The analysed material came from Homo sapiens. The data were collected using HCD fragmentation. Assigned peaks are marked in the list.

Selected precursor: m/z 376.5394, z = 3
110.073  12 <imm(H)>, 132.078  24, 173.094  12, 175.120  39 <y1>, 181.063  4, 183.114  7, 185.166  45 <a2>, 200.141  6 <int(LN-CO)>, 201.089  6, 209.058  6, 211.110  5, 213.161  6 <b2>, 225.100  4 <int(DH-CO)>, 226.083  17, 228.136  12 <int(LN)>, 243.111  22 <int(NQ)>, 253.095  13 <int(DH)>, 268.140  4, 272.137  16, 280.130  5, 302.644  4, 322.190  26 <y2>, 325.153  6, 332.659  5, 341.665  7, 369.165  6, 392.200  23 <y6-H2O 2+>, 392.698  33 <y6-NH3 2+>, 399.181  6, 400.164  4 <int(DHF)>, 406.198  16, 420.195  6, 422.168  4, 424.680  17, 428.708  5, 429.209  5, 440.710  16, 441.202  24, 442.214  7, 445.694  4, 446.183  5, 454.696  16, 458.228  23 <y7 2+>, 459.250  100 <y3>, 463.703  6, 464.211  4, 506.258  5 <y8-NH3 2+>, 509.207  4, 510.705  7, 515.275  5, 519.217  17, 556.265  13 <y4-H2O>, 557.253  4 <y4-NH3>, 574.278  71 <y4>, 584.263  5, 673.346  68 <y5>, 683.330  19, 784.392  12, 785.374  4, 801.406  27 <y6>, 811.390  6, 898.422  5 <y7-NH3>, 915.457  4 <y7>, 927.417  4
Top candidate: VLNQVDHFR, probability 99%
Modified residues: none
Elemental formula: C50H78N16O14
Calculated monoisotopic mass: 1126.5883 Da
Intensity explained: 61%
Bond coverage: 7 of 8
Protein: Beta-1,4-galactosyltransferase 7 (B4GALT7, Q9UBV7)
Residues: 130-138
Taxon: Homo sapiens
Precursor neutral mass: 1126.596 Da